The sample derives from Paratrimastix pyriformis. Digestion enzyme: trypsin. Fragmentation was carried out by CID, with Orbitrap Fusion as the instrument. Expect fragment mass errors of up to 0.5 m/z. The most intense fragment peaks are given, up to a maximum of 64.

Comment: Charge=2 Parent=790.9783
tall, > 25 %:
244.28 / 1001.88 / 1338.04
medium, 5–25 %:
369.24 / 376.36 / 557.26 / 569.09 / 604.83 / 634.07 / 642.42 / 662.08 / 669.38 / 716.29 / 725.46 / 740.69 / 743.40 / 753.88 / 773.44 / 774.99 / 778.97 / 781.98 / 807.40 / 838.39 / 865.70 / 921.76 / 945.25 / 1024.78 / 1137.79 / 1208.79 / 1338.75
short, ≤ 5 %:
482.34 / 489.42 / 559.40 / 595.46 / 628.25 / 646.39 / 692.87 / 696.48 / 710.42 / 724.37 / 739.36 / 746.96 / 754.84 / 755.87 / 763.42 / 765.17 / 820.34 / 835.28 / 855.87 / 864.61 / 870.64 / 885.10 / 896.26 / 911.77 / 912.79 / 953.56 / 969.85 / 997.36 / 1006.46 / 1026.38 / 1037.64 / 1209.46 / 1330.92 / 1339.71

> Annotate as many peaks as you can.
244.28 [y2 +PQ], 557.26 [y5 +IAE], 628.25 [y6 +A], 838.39 [y8 +PL], 642.42 [b4], 743.40 [b5 +T], 953.56 [b7 +PL], 1024.78 [b8 +A], 1137.79 [b9 +I], 1208.79 [b10 +A], 1338.04 [b11 +E], 724.37 [y7-NH3], 725.46 [b5-H2O], 781.98 [precursor-H2O²⁺]

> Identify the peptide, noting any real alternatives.
[TMT6plex]-SIVLTPLAIAEPQ (99%)